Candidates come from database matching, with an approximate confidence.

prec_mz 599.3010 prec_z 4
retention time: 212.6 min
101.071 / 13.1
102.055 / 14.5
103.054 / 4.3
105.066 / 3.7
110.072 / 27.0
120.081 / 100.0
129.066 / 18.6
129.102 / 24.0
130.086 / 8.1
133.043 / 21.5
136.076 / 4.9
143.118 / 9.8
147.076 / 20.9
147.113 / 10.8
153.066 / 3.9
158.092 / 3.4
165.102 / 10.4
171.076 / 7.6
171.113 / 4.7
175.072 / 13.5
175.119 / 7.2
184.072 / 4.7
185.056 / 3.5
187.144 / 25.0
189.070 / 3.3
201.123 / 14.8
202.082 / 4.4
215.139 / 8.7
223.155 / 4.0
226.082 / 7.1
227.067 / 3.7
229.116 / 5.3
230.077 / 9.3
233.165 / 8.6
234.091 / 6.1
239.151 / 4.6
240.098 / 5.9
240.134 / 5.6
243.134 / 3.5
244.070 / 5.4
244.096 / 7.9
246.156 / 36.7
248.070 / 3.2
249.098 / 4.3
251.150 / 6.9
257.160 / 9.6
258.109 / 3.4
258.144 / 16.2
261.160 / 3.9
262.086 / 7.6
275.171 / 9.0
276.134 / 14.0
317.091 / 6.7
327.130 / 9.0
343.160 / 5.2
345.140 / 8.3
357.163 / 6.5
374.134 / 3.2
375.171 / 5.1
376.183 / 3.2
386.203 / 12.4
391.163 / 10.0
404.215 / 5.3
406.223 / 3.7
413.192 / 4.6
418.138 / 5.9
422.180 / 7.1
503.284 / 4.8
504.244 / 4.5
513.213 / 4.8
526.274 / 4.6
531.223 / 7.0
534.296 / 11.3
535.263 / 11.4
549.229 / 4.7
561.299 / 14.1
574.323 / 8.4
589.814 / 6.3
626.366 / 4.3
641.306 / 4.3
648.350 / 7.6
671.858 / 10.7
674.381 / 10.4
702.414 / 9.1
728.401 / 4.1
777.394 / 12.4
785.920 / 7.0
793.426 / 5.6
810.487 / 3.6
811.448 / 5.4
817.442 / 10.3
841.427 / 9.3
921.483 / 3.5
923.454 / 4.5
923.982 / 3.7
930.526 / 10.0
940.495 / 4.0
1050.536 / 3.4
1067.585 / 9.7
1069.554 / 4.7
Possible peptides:
* SSC(+57.02)TLFQDIFQHLDKAVEQK (0.99)
Bond coverage: 14 of 19; Source protein: Multiple inositol polyphosphate phosphatase 1 (MINPP1, Q9UNW1); Protein positions: 335-354; Organism: Homo sapiens
Explained peaks:
ion	m/z
immonium Q	101.071
immonium E	102.055
immonium H	110.072
immonium F	120.081
y1-H2O	129.102
y1-NH3	130.086
immonium C(cam)	133.043
a2	147.076
y1	147.113
b2	175.072
y2-H2O	257.160
y2-NH3	258.144
y2	275.171
b3-H2O	317.091
C(+57.02)TL internal	375.171
y3-H2O	386.203
FQD internal	391.163
y3	404.215
FQH internal	413.192
b4-H2O	418.138
y4	503.284
LFQD internal	504.244
IFQH internal	526.274
b5-H2O	531.223
y9++	534.296
b5	549.229
y5	574.323
y10-NH3++	589.814
y11++	671.858
y6	702.414
y12++	728.401
y13-NH3++	777.394
y13++	785.920
y7	817.442
y14-NH3++	841.427
y8	930.526
y9	1067.585

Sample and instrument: The analysed material came from Homo sapiens. Proteins were cut into peptides with trypsin. Fragmentation: HCD.